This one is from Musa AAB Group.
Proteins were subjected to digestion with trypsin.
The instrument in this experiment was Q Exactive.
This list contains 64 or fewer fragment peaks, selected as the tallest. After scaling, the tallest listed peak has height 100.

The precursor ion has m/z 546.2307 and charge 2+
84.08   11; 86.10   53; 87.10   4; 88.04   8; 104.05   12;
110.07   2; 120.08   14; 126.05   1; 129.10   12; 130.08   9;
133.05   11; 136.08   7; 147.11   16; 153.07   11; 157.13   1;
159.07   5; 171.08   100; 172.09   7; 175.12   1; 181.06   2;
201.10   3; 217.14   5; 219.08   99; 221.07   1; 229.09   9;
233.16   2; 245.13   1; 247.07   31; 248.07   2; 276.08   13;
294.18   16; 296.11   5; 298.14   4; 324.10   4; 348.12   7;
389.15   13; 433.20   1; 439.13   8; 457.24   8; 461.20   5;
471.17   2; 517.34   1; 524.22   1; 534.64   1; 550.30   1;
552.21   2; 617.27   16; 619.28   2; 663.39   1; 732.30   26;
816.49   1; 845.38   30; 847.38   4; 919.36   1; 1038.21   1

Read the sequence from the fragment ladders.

Precursor neutral mass is 1090.447 Da (m/z 546.2307, charge state 2+).

y series read C-terminus first; origin at water plus a proton (19.018):
y1 147.11: +128.09 = K
y2 294.18: +147.07 = F
y3 457.24: +163.06 = Y
y4 617.27: +160.03 = C(+57.02)
y5 732.30: +115.03 = D
y6 845.38: +113.08 = L/I
Subtracting the last y ion from MH+: 246.07 = a gap consistent with D + M

From these steps alone: [246.07 Da]LDC[Carbamidomethyl]YFK. Each L may be isoleucine.

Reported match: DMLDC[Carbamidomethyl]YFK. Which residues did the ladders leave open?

Gap 246.07 -> DM (246.067)
Calculated mass 1090.446 Da; observed 1090.447 Da.

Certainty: firm, 99%
Ions assigned: 147.11 (y1), 294.18 (y2), 457.24 (y3), 617.27 (y4), 732.30 (y5), 845.38 (y6), 247.07 (b2), 129.10 (y1-H2O), 130.08 (y1-NH3), 88.04 (a1), 219.08 (a2), 217.14 (int(ML-CO)), 245.13 (int(ML)), 296.11 (int(C[Carbamidomethyl]Y-CO)), 324.10 (int(C[Carbamidomethyl]Y)), 389.15 (int(LDC[Carbamidomethyl])), 439.13 (int(DC[Carbamidomethyl]Y)), 471.17 (int(C[Carbamidomethyl]YF)), 552.21 (int(LDC[Carbamidomethyl]Y)), 104.05 (imm. M), 120.08 (imm. F), 136.08 (imm. Y)